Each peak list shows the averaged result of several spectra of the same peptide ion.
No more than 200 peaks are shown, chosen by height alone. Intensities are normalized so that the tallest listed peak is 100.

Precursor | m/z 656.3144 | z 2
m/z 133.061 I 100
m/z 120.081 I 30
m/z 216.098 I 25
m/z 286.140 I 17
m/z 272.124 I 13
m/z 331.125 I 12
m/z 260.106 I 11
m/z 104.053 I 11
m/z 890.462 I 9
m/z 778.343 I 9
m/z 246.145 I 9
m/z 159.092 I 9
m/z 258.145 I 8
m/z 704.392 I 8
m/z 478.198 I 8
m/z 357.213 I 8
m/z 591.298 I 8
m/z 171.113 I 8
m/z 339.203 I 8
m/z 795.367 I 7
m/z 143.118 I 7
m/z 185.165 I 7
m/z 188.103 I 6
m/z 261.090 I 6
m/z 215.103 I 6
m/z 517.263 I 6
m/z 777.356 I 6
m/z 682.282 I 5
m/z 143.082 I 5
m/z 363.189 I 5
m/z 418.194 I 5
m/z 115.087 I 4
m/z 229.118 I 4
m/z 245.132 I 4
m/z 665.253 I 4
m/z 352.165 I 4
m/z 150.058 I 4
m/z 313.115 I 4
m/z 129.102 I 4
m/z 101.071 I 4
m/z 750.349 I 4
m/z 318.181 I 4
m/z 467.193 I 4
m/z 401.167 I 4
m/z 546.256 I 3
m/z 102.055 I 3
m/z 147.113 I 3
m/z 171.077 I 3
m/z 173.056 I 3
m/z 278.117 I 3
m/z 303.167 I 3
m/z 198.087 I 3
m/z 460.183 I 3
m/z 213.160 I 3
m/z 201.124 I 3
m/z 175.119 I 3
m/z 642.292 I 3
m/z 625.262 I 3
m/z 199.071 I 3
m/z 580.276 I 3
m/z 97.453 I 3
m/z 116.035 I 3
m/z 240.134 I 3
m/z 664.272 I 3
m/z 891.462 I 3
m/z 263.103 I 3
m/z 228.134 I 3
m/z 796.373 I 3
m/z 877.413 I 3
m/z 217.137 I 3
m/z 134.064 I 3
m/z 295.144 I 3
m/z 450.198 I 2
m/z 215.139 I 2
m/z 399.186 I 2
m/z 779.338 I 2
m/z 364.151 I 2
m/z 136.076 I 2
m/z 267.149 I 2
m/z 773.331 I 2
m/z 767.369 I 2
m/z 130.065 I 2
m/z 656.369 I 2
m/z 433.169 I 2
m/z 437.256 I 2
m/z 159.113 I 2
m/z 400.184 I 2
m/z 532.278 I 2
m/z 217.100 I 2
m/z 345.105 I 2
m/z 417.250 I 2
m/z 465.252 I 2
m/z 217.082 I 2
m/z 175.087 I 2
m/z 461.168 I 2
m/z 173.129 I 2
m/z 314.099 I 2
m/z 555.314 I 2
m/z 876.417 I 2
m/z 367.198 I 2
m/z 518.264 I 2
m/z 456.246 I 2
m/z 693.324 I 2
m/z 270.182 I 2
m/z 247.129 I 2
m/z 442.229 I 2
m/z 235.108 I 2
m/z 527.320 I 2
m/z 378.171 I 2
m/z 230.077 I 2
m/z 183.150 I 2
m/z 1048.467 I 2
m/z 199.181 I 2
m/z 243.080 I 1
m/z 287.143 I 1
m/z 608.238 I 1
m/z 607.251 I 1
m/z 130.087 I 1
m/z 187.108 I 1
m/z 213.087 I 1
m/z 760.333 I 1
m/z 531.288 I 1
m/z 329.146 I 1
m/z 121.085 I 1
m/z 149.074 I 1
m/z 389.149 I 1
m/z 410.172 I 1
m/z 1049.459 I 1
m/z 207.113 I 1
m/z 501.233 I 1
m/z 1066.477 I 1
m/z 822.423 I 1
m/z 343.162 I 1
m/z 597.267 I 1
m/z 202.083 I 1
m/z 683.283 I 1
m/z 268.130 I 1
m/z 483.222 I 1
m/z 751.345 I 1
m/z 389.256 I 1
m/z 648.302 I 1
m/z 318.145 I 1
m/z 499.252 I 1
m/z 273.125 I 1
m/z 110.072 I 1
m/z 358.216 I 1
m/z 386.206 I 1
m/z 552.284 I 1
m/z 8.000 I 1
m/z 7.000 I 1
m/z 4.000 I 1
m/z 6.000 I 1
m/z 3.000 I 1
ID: NTDFFGLVDGLN [very high]
Mods: none
Backbone bonds with an ion: 10 of 11
Taxon: Escherichia coli
Residues the ladder does not order: N1-T2
Labelled peaks: 116.035 -> y1-NH3, 120.081 -> immonium F, 121.085 -> immonium F isotope, 133.061 -> y1, 134.064 -> y1 isotope, 143.118 -> GL-CO internal, 171.113 -> GL internal, 173.056 -> DG internal, 185.165 -> LV-CO internal, 187.108 -> VD-CO internal, 188.103 -> a2, 198.087 -> b2-H2O, 199.071 -> b2-NH3, 213.160 -> LV internal, 215.103 -> VD internal, 216.098 -> b2, 217.082 -> TD internal, 217.100 -> b2 isotope, 228.134 -> y2-H2O, 229.118 -> y2-NH3, 235.108 -> DF-CO internal, 246.145 -> y2, 263.103 -> DF internal, 267.149 -> FF-CO internal, 270.182 -> GLV internal, 272.124 -> VDG internal, 273.125 -> VDG internal isotope, 286.140 -> y3-NH3, 287.143 -> y3-NH3 isotope, 295.144 -> FF internal, 303.167 -> y3, 313.115 -> b3-H2O, 314.099 -> b3-NH3, 318.181 -> FGL internal, 331.125 -> b3, 352.165 -> FFG internal, 364.151 -> TDF internal, 400.184 -> y4-H2O, 401.167 -> y4-NH3, 410.172 -> DFF internal, 417.250 -> FGLV internal, 418.194 -> y4, 450.198 -> a4, 460.183 -> b4-H2O, 461.168 -> b4-NH3, 465.252 -> FFGL internal, 467.193 -> DFFG internal, 478.198 -> b4, 499.252 -> y5-H2O, 517.263 -> y5, 518.264 -> y5 isotope, 597.267 -> a5, 607.251 -> b5-H2O, 608.238 -> b5-NH3, 625.262 -> b5, 664.272 -> b6-H2O, 665.253 -> b6-NH3, 682.282 -> b6, 683.283 -> b6 isotope, 767.369 -> a7, 777.356 -> b7-H2O, 778.343 -> b7-NH3, 779.338 -> b7-NH3 isotope, 795.367 -> b7, 796.373 -> b7 isotope, 877.413 -> b8-NH3, 1048.467 -> b10-H2O, 1049.459 -> b10-H2O isotope, 1066.477 -> b10

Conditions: The sample is from Escherichia coli. Ions fragmented via HCD.